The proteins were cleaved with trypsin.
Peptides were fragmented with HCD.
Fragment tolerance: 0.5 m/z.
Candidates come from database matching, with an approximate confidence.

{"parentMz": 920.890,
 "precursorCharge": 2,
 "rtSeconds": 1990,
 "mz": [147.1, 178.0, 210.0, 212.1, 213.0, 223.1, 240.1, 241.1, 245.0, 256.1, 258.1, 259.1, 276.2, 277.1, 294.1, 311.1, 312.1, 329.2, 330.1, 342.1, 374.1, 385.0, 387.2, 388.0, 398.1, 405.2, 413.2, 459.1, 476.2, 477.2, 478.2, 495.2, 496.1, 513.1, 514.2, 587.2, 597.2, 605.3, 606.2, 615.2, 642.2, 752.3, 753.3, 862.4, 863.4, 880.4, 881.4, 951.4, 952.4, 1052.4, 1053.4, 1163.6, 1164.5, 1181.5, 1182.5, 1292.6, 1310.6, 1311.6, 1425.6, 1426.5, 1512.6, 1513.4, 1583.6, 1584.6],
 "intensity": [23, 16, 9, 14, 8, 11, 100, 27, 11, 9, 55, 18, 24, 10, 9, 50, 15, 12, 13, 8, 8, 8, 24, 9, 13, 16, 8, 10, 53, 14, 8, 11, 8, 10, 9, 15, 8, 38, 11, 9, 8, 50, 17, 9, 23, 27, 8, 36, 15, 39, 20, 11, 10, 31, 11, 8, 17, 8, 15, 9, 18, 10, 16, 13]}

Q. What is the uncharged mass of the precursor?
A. Result 1839.765 Da; calc: (m/z − 1.00728) × 2.

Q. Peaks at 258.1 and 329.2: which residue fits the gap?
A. A difference of 71.1 is observed; it matches alanine (A), residue mass 71.0.

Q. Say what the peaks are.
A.
147.1,y1
276.2,y2
405.2,y3
476.2,y4
605.3,y5
752.3,y6
880.4,y7
951.4,y8
1052.4,y9
1181.5,y10
1310.6,y11
1425.6,y12
1512.6,y13
1583.6,y14
258.1,b2
329.2,b3
387.2,y3-18
459.1,y4-17
587.2,y5-18
862.4,y7-18
863.4,y7-17
1163.6,y10-18
1292.6,y11-18
240.1,b2-18
311.1,b3-18
398.1,b4-18
513.1,b5-18
642.2,b6-18
477.2,y4 M+1
606.2,y5 M+1
753.3,y6 M+1
881.4,y7 M+1
952.4,y8 M+1
1053.4,y9 M+1
1164.5,y10-18 M+1
1182.5,y10 M+1
1311.6,y11 M+1
1426.5,y12 M+1
1584.6,y14 M+1

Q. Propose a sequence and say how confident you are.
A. EQASDEETAQFEAEEK (0.99)

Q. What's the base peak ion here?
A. m/z 240.1 is assigned as b2-18, that is, the first 2 residues (EQ), charge 1+ after loss of water.

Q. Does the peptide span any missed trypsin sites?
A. Zero missed sites.

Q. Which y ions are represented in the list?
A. y1, y2, y3, y4, y5, y6, y7, y8, y9, y10, y11, y12, y13 and y14.